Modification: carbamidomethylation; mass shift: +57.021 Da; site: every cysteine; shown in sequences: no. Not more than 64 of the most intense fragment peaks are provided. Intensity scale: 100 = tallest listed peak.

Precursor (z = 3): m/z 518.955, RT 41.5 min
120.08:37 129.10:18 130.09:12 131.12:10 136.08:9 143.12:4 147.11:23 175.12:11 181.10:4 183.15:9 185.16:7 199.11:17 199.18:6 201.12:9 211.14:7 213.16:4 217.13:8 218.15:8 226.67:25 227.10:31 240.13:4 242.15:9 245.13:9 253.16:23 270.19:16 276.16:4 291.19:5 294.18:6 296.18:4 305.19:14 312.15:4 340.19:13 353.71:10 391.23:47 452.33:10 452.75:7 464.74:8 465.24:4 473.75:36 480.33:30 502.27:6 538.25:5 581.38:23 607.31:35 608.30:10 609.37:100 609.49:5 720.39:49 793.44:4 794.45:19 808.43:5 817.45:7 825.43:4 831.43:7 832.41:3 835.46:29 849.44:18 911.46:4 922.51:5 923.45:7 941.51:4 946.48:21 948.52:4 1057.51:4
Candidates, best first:
#1 LRPLEPELSEPFK (0.99)
Mods: none | Formula: C72H115N17O21 | Calculated monoisotopic mass: 1553.8453 Da | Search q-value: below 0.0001 | Measured neutral mass: 1553.843 Da
Assignments:
y1 +K 147.11
y2 +F 294.18
y3 +P 391.23
y5 +SE 607.31
y6 +L 720.39
y7 +E 849.44
y8 +P 946.48
y8++ 473.75
b2 +LR 270.19
b4 +PL 480.33
b5 +E 609.37
b5++ 305.19
b6++ +P 353.71
b7 +E 835.46
y1-H2O 129.10
y1-NH3 130.09
y4-H2O 502.27
y7-H2O 831.43
y7-NH3 832.41
y8-H2O++ 464.74
y9-H2O 1057.51
b2-NH3 253.16
b3-H2O++ 175.12
b5-H2O++ 296.18
b7-H2O 817.45
a4 452.33
a5 581.38
PL-CO internal 183.15
EP-CO internal 199.11
LS internal 201.12
PL internal 211.14
PF-CO internal 217.13
EP internal 227.10
PF internal 245.13
PLE internal 340.19
imm(F) 120.08

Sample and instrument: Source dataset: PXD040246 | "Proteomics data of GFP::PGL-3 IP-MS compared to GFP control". The sample comes from Caenorhabditis elegans. Sample details: material: embryos; treatment: heat stress (26 °C); extract: GFP-Trap immunoprecipitation. Protein digestion was performed with trypsin. For these measurements the instrument was Orbitrap Exploris 480 and fragmentation was done by HCD.